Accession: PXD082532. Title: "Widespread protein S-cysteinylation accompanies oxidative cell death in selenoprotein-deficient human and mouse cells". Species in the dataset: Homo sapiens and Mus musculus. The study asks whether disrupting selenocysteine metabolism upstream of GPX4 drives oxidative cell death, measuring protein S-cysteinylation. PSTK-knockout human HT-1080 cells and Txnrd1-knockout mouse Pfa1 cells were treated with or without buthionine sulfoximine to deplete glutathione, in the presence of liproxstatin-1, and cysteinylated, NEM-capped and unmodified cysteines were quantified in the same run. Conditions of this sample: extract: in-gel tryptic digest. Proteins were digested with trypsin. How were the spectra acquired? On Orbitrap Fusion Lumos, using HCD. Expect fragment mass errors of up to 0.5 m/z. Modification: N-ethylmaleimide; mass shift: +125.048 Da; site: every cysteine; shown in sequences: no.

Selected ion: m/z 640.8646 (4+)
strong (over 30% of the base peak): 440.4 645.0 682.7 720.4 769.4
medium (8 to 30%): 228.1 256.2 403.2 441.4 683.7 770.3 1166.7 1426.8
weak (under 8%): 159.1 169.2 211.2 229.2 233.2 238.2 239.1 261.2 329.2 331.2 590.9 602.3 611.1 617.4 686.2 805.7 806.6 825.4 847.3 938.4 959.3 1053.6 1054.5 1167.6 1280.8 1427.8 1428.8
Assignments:
329.2 → y3 +PGR
440.4 → y8++
611.1 → y11++ +IID
938.4 → y17++
645.0 → y18+++ +G
682.7 → y19+++ +I
720.4 → y20+++ +I
769.4 → y21+++ +F
256.2 → b2 +[Acetyl]-NV
403.2 → b3 +F
238.2 → b2-H2O
228.1 → a2
Likeliest peptide: [Acetyl]-NVFIIGATNRPDIIDPAILRPGR - 75%; or none of these - 25%